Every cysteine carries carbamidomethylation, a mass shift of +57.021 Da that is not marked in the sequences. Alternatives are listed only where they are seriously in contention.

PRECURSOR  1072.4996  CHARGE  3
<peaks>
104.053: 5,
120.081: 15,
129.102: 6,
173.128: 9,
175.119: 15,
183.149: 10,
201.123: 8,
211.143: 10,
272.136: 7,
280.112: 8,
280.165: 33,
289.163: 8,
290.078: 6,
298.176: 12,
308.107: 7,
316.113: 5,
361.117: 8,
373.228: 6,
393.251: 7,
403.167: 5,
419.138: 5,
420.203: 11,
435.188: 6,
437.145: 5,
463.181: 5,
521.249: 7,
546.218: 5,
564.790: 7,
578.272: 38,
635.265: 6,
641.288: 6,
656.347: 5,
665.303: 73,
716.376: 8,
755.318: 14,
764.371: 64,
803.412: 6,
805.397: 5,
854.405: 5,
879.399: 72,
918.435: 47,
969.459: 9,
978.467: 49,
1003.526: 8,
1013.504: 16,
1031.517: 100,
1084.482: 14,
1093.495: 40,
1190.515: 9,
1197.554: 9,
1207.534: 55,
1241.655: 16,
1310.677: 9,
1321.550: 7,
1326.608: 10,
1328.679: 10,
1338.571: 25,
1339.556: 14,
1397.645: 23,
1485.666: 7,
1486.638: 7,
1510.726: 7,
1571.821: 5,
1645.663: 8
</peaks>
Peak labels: 175.12 [y1 +R], 289.16 [y2 +N], 420.20 [y3 +M], 521.25 [y4 +T], 578.27 [y5 +G], 665.30 [y6 +S], 764.37 [y7 +V], 879.40 [y8 +D], 978.47 [y9 +V], 1093.50 [y10 +D], 1207.53 [y11 +N], 1338.57 [y12 +M], 1645.66 [y14 +CF], 373.23 [b3 +KLM], 716.38 [b7], 803.41 [b8 +S], 918.44 [b9 +D], 1031.52 [b10 +L], 564.79 [b11(2+) +P], 1241.66 [b12 +L], 1328.68 [b13 +S], 272.14 [y2-NH3], 1190.52 [y11-NH3], 1321.55 [y12-NH3], 1084.48 [y19-NH3(2+)], 1013.50 [b10-H2O], 1310.68 [b13-H2O], 1003.53 [a10], 173.13 [int. LS-CO], 183.15 [int. LP-CO], 201.12 [int. LS], 211.14 [int. LP], 280.11 [int. CF-CO], 280.17 [int. PLS-H2O], 290.08 [int. EC], 298.18 [int. PLS], 308.11 [int. CF], 361.12 [int. MND], 403.17 [int. IEC], 419.14 [int. ECF-H2O], 437.15 [int. ECF], 104.05 [immonium M], 120.08 [immonium F]
Potential peptides:
1) KLMSANASDLPLSIECFMNDVDVSGTMNR, probability 99%
PTMs: only the fixed ones
Calculated mass: 3214.4767 Da
Precursor error: +0.1 ppm
Matched intensity: 84%

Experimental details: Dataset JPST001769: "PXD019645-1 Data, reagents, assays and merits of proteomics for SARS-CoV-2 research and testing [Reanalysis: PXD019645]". The peptides result from digestion with trypsin. Tandem mass spectra were obtained on Orbitrap Fusion Lumos.